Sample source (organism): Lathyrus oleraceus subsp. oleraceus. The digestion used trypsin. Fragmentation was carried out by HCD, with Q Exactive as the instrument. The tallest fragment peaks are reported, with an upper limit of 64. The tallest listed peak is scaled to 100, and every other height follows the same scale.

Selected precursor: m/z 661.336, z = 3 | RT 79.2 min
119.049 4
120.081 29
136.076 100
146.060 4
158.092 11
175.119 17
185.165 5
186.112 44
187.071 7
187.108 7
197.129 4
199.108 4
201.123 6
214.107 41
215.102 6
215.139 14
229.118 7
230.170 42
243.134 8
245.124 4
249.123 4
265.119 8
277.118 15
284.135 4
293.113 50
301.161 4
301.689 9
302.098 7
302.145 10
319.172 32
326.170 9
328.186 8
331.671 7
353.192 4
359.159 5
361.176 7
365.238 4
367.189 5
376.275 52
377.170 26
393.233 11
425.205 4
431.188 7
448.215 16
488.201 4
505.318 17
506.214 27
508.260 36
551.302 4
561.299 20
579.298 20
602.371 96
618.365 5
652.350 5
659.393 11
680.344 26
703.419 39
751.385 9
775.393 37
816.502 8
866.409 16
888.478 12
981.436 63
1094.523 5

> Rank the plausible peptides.
#1 [TMT6plex]-YDATADDLIDVIEGSR, very high

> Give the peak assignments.
y1 (175.119); y3 (319.172); y4 (448.215); y5 (561.299); y7 (775.393); y8 (888.478); b1 (393.233); b2 (508.260); b3 (579.298); b4 (680.344); b5 (751.385); b6 (866.409); b7 (981.436); b8 (1094.523); y1-NH3 (158.092); y2-NH3 (245.124); y3-H2O (301.161); y3-NH3 (302.145); y4-NH3 (431.188); a1 (365.238); a3 (551.302); a4 (652.350); DA internal (187.071); DV-CO internal (187.108); DL-CO internal (201.123); DV internal (215.102); IE-CO internal (215.139); DL internal (229.118); IE internal (243.134); ADD internal (302.098); IDV internal (328.186); immonium Y (136.076); intact tag (230.170)

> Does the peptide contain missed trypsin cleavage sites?
Zero missed sites.

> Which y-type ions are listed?
y1, y3, y4, y5, y7 and y8.